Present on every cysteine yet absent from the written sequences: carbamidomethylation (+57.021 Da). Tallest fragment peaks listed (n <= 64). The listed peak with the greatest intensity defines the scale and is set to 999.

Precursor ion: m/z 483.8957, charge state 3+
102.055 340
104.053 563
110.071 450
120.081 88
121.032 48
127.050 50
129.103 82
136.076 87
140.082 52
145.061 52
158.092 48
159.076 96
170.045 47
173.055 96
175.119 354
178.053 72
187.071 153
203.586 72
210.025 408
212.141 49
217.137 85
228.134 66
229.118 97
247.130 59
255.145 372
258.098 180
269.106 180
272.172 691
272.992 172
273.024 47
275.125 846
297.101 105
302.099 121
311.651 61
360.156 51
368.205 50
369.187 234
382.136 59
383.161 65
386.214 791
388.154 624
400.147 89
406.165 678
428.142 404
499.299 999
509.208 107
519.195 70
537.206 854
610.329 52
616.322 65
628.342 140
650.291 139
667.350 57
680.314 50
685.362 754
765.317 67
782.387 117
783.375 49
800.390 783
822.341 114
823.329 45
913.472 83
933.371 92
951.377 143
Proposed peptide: HHMMIDGEINPR
Conf.: secure, 99%
Molecular formula: C60H96N20O18S2
Share of listed intensity explained: 83%
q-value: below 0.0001
Observed mass: 1448.665 Da
Annotated peaks:
499.299  y4
537.206  b4
275.125  b2
386.214  y3
800.390  y7
685.362  y6
272.172  y2
406.165  b3
388.154  b3-H2O
104.053  imm. M
110.071  imm. H
255.145  y2-NH3
175.119  y1
102.055  imm. E
369.187  y3-NH3
269.106  b4++
187.071  int. GE
951.377  b8
628.342  y5
650.291  b5
302.099  int. DGE
822.341  b7
509.208  a4
229.118  int. ID
159.076  int. GE-CO
173.055  int. DG
933.371  b8-H2O
400.147  int. HMM
913.472  y8
203.586  b3++
519.195  b4-H2O
765.317  b6
228.134  int. IN
383.161  b6++
247.130  a2
667.350  y6-H2O
145.061  int. DG-CO
610.329  y5-H2O
360.156  int. MID
368.205  y3-H2O
158.092  y1-NH3

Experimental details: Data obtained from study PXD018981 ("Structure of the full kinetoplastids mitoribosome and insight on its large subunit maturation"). The study covers Leishmania tarentolae and Trypanosoma cruzi cruzi. Enzymatic digestion was performed using trypsin. How were the spectra acquired? On Q Exactive, using HCD.